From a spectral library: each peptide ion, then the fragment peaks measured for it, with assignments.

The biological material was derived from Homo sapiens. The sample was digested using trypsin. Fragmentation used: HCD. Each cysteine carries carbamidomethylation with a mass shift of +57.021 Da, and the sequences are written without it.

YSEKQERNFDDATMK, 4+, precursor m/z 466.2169
* 102.056 [288] imm E
* 104.053 [89] imm M
* 110.072 [47]
* 112.076 [29]
* 119.050 [101]
* 120.081 [247] imm F
* 122.082 [105]
* 129.094 [39]
* 129.103 [613] y1-H2O
* 130.087 [275] y1-NH3
* 136.076 [999] imm Y
* 147.113 [521] y1
* 157.076 [45]
* 179.049 [170]
* 185.057 [27]
* 185.072 [120]
* 185.091 [31]
* 187.145 [37]
* 189.089 [135]
* 195.077 [34]
* 200.140 [27]
* 201.125 [66]
* 213.088 [95]
* 217.082 [45]
* 218.151 [213]
* 223.108 [102] a2
* 225.098 [29]
* 241.081 [74]
* 250.086 [37]
* 251.104 [32] b2
* 258.145 [104]
* 258.632 [71]
* 259.094 [31]
* 260.198 [104]
* 276.162 [34]
* 278.153 [117] y2
* 286.154 [114]
* 287.151 [222]
* 300.152 [96]
* 304.178 [180]
* 329.182 [77]
* 332.148 [117]
* 337.681 [30]
* 347.188 [56]
* 360.124 [29]
* 379.202 [135] y3
* 391.211 [231]
* 396.670 [40]
* 399.723 [100]
* 408.226 [31]
* 408.724 [33]
* 428.719 [42]
* 429.191 [30]
* 432.229 [30] y4-H2O
* 432.868 [81]
* 438.872 [162]
* 444.874 [196]
* 450.237 [81] y4
* 457.711 [149]
* 458.224 [127]
* 461.697 [25]
* 476.233 [151]
* 489.161 [32]
* 494.905 [38] y12^3
* 516.259 [231]
* 518.247 [43] b8^2
* 519.273 [30]
* 524.247 [79]
* 533.243 [32] int. RNFD
* 536.210 [155]
* 537.917 [31] y13^3
* 558.241 [28]
* 560.930 [32]
* 561.259 [98]
* 565.264 [103] y5
* 566.932 [180] y14^3
* 587.262 [47]
* 591.782 [33] b9^2
* 605.277 [158]
* 616.765 [26]
* 625.273 [137]
* 649.293 [34] b10^2
* 663.291 [91]
* 677.810 [44] y11^2
* 678.309 [74]
* 680.295 [38] y6
* 683.275 [38]
* 698.294 [92] b11-NH3^2
* 702.812 [30]
* 706.810 [205] b11^2
* 716.313 [42]
* 734.317 [117]
* 736.311 [33]
* 741.854 [94] y12^2
* 748.338 [31]
* 754.327 [43]
* 790.346 [32]
* 792.337 [44]
* 798.425 [36]
* 819.385 [32]
Assignment confidence: 99%

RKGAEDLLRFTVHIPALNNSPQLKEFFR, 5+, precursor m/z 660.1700
* 110.066 [17]
* 110.072 [325] imm H
* 120.081 [79] imm F
* 127.403 [12]
* 128.108 [21]
* 129.103 [32]
* 136.076 [20]
* 141.103 [76] int. PA-CO
* 169.098 [146] int. PA
* 173.130 [34] int. TV-CO
* 175.120 [34] y1
* 183.114 [30] int. TV-H2O
* 201.125 [55] int. TV
* 203.936 [11]
* 222.660 [12]
* 229.097 [13]
* 254.152 [35]
* 272.174 [61]
* 273.031 [33]
* 282.183 [55] int. IPA
* 284.011 [22]
* 294.170 [24]
* 294.958 [18]
* 315.042 [216]
* 322.189 [15] y2
* 367.705 [17]
* 392.993 [22]
* 394.110 [15]
* 396.230 [29] b10^3
* 400.221 [24]
* 419.246 [26] int. HIPA
* 442.982 [100]
* 460.993 [15]
* 469.259 [74] y3
* 471.992 [69]
* 490.280 [71]
* 496.990 [134]
* 508.624 [255] b13^3
* 510.998 [25]
* 512.012 [68]
* 520.997 [20]
* 532.801 [24] y8^2
* 539.008 [92]
* 542.008 [74]
* 542.306 [25] b5
* 546.317 [123] b14^3
* 554.301 [399] y14^3
* 559.322 [20]
* 568.332 [19]
* 579.313 [18]
* 580.279 [34]
* 583.033 [114]
* 584.027 [23]
* 587.333 [511]
* 592.334 [23]
* 597.305 [28] int. PALNNS
* 598.302 [102] y4
* 633.340 [19] y10^2
* 657.335 [82] b6
* 671.884 [30]
* 680.398 [20]
* 681.847 [26] y11-NH3^2
* 690.362 [71] y11^2
* 692.414 [57]
* 693.903 [278] b12^2
* 720.402 [19]
* 726.397 [32] y5
* 734.395 [101]
* 746.900 [128] y12^2
* 754.431 [55]
* 762.430 [671] b13^2
* 768.441 [21]
* 782.424 [98] y13^2
* 783.405 [23]
* 790.934 [75]
* 804.972 [106]
* 818.972 [542] b14^2
* 819.474 [608] b14^2 iso1
* 821.952 [27] y14-H2O^2
* 822.436 [93] y14-NH3^2
* 830.949 [999] y14^2
* 839.498 [22]
* 852.457 [65]
* 863.451 [67]
* 890.478 [81]
* 944.492 [22]
* 967.553 [20]
* 1064.599 [132] y8
* 1105.583 [20]
* 1106.979 [20]
* 1246.666 [33]
* 1324.772 [20]
* 2527.929 [23]
Assignment confidence: 99%

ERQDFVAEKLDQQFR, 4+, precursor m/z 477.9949
* 101.071 [49] imm Q
* 102.055 [96] a1
* 103.054 [25]
* 104.053 [19]
* 110.071 [322]
* 112.087 [26] imm R-NH3
* 120.081 [999] imm F
* 129.102 [779]
* 130.086 [57]
* 133.043 [44]
* 136.076 [190]
* 143.118 [79] int. VA-CO
* 147.044 [20]
* 147.112 [110]
* 155.081 [29]
* 157.108 [21] y1-H2O
* 158.092 [88] y1-NH3
* 159.113 [45]
* 169.133 [23]
* 171.075 [21]
* 171.112 [57] int. VA
* 173.091 [89] int. AE-CO
* 173.128 [49]
* 175.119 [445] y1
* 185.164 [20]
* 197.129 [26]
* 199.179 [23]
* 201.087 [28] int. AE
* 201.123 [30]
* 215.138 [25]
* 219.149 [52]
* 230.112 [48]
* 233.164 [25]
* 240.133 [151] int. EK-H2O
* 249.159 [48]
* 253.093 [126]
* 256.116 [24] b4-H2O^2
* 258.144 [23] int. EK
* 259.140 [69]
* 265.120 [19] b4^2
* 268.140 [25] b2-H2O
* 283.142 [56]
* 285.119 [24]
* 286.149 [23] b2
* 299.062 [19]
* 316.148 [24]
* 322.187 [65] y2
* 324.658 [192]
* 329.181 [50] int. AEK
* 338.654 [28] b5^2
* 355.069 [28]
* 365.184 [27]
* 371.229 [21] int. EKL
* 396.195 [70] b3-H2O
* 400.192 [22] int. RQD
* 424.253 [27]
* 433.217 [24] y3-NH3
* 440.286 [68]
* 442.208 [24]
* 442.265 [72] int. AEKL
* 450.242 [78] y3
* 457.251 [22]
* 459.241 [91] y7-NH3^2
* 460.214 [105]
* 460.272 [24]
* 467.757 [237] y7^2
* 469.271 [55]
* 469.780 [45]
* 498.270 [19]
* 498.337 [163]
* 511.226 [228] b4-H2O
* 512.222 [66]
* 518.306 [21]
* 523.273 [74] y8-H2O^2
* 526.295 [25]
* 529.236 [654] b4
* 532.279 [72] y8^2
* 549.789 [20]
* 557.292 [48]
* 559.290 [22] y9-NH3^2
* 561.279 [49] y4-NH3
* 567.797 [308] y9^2
* 578.304 [185] y4
* 617.330 [96] y10^2
* 645.361 [28]
* 646.351 [22]
* 648.309 [27] a5
* 658.292 [73] b5-H2O
* 676.194 [22]
* 676.303 [466] b5
* 693.329 [310] y5
* 698.455 [44]
* 702.427 [79]
* 775.365 [27] b6
* 779.345 [24]
* 789.393 [22] y6-NH3
* 806.414 [388] y6
* 808.414 [20]
* 817.459 [113]
* 934.510 [103] y7
Assignment confidence: 99%